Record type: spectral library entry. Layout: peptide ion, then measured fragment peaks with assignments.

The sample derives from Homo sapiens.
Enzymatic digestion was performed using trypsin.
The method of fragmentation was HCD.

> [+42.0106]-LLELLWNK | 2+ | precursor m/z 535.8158
- 128.107 / 1799 (a1+)
- 129.103 / 1369 (y1-H2O+)
- 130.087 / 280 (y1-NH3+)
- 133.086 / 209
- 147.113 / 790 (y1+)
- 149.045 / 643
- 156.102 / 814 (b1+)
- 159.092 / 1005 (imm(W))
- 167.056 / 1470
- 197.129 / 243
- 199.181 / 329 (int(LL-CO))
- 205.156 / 230
- 209.093 / 231
- 215.140 / 2389 (int(LE-CO))
- 223.064 / 401
- 225.043 / 232
- 226.120 / 475
- 227.176 / 265 (int(LL))
- 239.095 / 969
- 243.134 / 4704 (int(LE))
- 244.132 / 868 (y2-NH3+)
- 253.144 / 267
- 261.156 / 3501 (y2+)
- 266.173 / 2025
- 269.187 / 3776 (b2+)
- 280.015 / 496
- 281.051 / 836
- 284.010 / 367
- 284.103 / 421
- 286.025 / 210
- 293.173 / 5351
- 297.083 / 245
- 299.062 / 9999
- 300.172 / 631 (int(LW))
- 301.130 / 760 (int(WN))
- 338.208 / 246 (int(LEL-H2O))
- 344.978 / 589
- 356.219 / 1648 (int(LEL))
- 359.030 / 1346
- 398.229 / 3816 (b3+)
- 412.200 / 318
- 413.186 / 257
- 415.038 / 3169
- 415.202 / 234
- 430.210 / 707 (y3-NH3+)
- 447.236 / 4731 (y3+)
- 449.259 / 216
- 454.975 / 293
- 458.769 / 232
- 464.959 / 207
- 469.305 / 224 (int(LELL))
- 478.974 / 529
- 503.109 / 994
- 511.315 / 1387 (b4+)
- 527.303 / 289 (parent-NH3++)
- 542.300 / 303 (int(ELLW))
- 543.297 / 240 (y4-NH3+)
- 560.321 / 3613 (y4+)
- 655.387 / 248
- 656.375 / 303 (y5-NH3+)
- 673.405 / 5668 (y5+)
- 784.435 / 933 (y6-H2O+)
- 802.447 / 4567 (y6+)
- 915.532 / 1627 (y7+)
Confidence in the match: 0.99

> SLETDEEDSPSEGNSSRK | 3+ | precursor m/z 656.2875
- 102.055 / 956 (imm(E))
- 133.000 / 162
- 136.075 / 202
- 173.128 / 9999 (a2+)
- 175.119 / 227
- 181.830 / 191
- 188.365 / 165
- 190.054 / 170
- 195.076 / 278
- 201.123 / 3535 (b2+)
- 213.087 / 252 (int(ET-H2O))
- 217.080 / 269 (int(TD))
- 229.431 / 189
- 231.097 / 191 (int(ET))
- 241.084 / 219
- 245.076 / 349 (int(DE))
- 250.086 / 242
- 328.115 / 355
- 330.166 / 840 (b3+)
- 374.118 / 333 (int(DEE))
- 452.874 / 180
- 477.284 / 255 (y4+)
- 479.180 / 225
- 481.237 / 1207 (y9++)
- 524.555 / 191
- 524.752 / 1189 (y10++)
- 569.282 / 199
- 582.268 / 789 (y11++)
- 637.775 / 312 (y12-H2O++)
- 644.608 / 210
- 646.785 / 1033 (y12++)
- 648.338 / 1141 (y6+)
- 702.295 / 724 (y13-H2O++)
- 702.786 / 208 (y13-NH3++)
- 711.301 / 1229 (y13++)
- 768.825 / 2551 (y14++)
- 810.340 / 696 (y15-H2O++)
- 819.346 / 4619 (y15++)
- 864.401 / 281 (y8+)
- 874.861 / 2744 (y16-H2O++)
- 875.846 / 254
- 883.868 / 4336 (y16++)
- 921.515 / 206
- 961.471 / 1893 (y9+)
- 1048.481 / 1045 (y10+)
- 1163.521 / 351 (y11+)
- 1192.452 / 197
Confidence in the match: 0.99

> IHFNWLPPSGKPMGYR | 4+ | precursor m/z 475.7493
- 110.072 / 1565 (imm(H))
- 120.082 / 1880 (imm(F))
- 126.056 / 531
- 129.103 / 3288
- 130.066 / 3034
- 136.076 / 577 (imm(Y))
- 143.119 / 829
- 147.114 / 479
- 157.098 / 877 (int(PS-CO))
- 157.134 / 350
- 159.092 / 2344 (imm(W))
- 166.062 / 889
- 168.081 / 397
- 175.120 / 1070 (y1+)
- 177.103 / 384
- 185.093 / 801 (int(PS))
- 186.124 / 1421 (int(GK))
- 195.114 / 384 (int(PP))
- 198.129 / 704
- 199.181 / 937
- 200.140 / 326
- 210.129 / 401
- 224.103 / 389 (int(PSG-H2O))
- 227.176 / 904
- 234.124 / 927 (int(FN-CO))
- 242.115 / 437 (int(PSG))
- 251.151 / 2502 (b2+)
- 262.120 / 441 (int(FN))
- 273.158 / 665 (int(SGK))
- 279.136 / 448
- 283.141 / 375
- 285.135 / 638 (int(HF))
- 312.153 / 603 (y5++)
- 327.165 / 488
- 331.506 / 465 (y9+++)
- 335.678 / 1548
- 340.671 / 393 (b5-H2O++)
- 341.163 / 982 (b5-NH3++)
- 349.675 / 388 (b5++)
- 363.856 / 2773 (y10+++)
- 370.210 / 1047 (int(PSGK))
- 395.206 / 404 (y3+)
- 398.221 / 1237 (b3+)
- 399.176 / 399 (int(HFN))
- 427.174 / 404
- 448.232 / 1149 (y8++)
- 467.264 / 811 (int(PPSGK))
- 496.755 / 7216 (y9++)
- 512.264 / 1739 (b4+)
- 526.247 / 485 (y4+)
- 545.281 / 9999 (y10++)
- 569.289 / 403
- 585.256 / 496 (int(HFNW))
- 614.348 / 976
- 623.299 / 5239 (y5+)
- 670.348 / 1693 (a5+)
- 682.374 / 327
- 698.343 / 3835 (b5+)
- 727.437 / 608
- 751.389 / 339 (y6+)
- 808.416 / 1097 (y7+)
- 811.427 / 645 (b6+)
- 895.449 / 2253 (y8+)
- 992.502 / 2275 (y9+)
Confidence in the match: 0.99